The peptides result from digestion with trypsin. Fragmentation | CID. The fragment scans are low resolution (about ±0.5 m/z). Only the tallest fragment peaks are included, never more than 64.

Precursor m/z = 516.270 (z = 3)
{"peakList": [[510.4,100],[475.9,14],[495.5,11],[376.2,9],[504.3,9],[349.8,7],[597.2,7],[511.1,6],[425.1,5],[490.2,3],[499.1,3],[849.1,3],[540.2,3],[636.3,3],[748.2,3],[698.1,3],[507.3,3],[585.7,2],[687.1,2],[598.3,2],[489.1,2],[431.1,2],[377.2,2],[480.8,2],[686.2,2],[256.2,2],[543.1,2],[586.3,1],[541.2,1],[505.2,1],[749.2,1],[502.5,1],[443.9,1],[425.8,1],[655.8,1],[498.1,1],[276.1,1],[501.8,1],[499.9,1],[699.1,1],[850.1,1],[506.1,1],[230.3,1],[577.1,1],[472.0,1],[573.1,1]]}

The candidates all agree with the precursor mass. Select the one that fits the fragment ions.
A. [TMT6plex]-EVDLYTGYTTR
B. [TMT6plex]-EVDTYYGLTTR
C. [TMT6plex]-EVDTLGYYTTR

Choice A, [TMT6plex]-EVDLYTGYTTR.

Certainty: almost certain, 99%
Explained peaks:
349.8  y6^2
425.1  b5^2
475.9  b6^2
495.5  b7-18^2 or b7-17^2
504.3  b7^2
510.4  precursor-18^3
540.2  y4
541.2  y4 isotope
597.2  y5
598.3  y5 isotope
636.3  b9^2
698.1  y6
699.1  y6 isotope
849.1  b5
850.1  b5 isotope